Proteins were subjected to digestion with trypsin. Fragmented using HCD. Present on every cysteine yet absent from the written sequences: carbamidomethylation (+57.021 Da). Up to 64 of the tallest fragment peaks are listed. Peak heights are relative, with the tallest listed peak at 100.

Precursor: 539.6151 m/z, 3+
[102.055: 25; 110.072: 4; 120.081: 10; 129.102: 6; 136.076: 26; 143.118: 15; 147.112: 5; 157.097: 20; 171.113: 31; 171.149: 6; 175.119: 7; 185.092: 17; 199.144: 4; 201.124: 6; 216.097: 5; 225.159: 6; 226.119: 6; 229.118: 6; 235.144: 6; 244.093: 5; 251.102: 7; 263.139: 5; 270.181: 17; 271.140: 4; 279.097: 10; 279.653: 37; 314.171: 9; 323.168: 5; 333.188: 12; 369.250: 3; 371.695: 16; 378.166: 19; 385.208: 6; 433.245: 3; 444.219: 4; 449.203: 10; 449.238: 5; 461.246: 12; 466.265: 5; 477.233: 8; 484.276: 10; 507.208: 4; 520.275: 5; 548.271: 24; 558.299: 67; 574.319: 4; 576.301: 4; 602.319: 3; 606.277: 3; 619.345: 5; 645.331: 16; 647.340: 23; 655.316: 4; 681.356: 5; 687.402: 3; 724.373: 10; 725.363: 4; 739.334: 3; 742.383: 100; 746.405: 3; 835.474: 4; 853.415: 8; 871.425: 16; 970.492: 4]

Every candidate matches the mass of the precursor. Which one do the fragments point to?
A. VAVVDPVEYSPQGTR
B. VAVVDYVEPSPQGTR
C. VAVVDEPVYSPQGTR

Answer B: VAVVDYVEPSPQGTR. The matched b and y ions number 11 for A, 17 for B and 11 for C.

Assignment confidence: secure
Marked peaks: 102.055 [imm. E] | 136.076 [imm. Y] | 143.118 [a2] | 157.097 [internal PS-CO] | 171.113 [b2] | 171.149 [internal VV-CO] | 175.119 [y1] | 185.092 [internal PS] | 199.144 [internal VV] | 201.124 [internal VE-CO] | 226.119 [internal PQ] | 229.118 [internal VE] | 235.144 [internal YV-CO] | 251.102 [internal DY-CO] | 263.139 [internal YV] | 270.181 [b3] | 271.140 [y5-NH3++] | 279.097 [internal DY] | 279.653 [y5++] | 314.171 [internal VVD] | 323.168 [y6++] | 333.188 [y3] | 369.250 [b4] | 371.695 [y7++] | 378.166 [internal VDY] | 385.208 [internal AVVD] | 444.219 [y4-NH3] | 461.246 [y4] | 466.265 [b5-H2O] | 477.233 [y9-NH3++] | 484.276 [b5] | 507.208 [internal DYVE] | 558.299 [y5] | 619.345 [a6] | 645.331 [y6] | 647.340 [b6] | 724.373 [y7-H2O] | 725.363 [y7-NH3] | 742.383 [y7] | 746.405 [b7] | 853.415 [y8-H2O] | 871.425 [y8] | 970.492 [y9]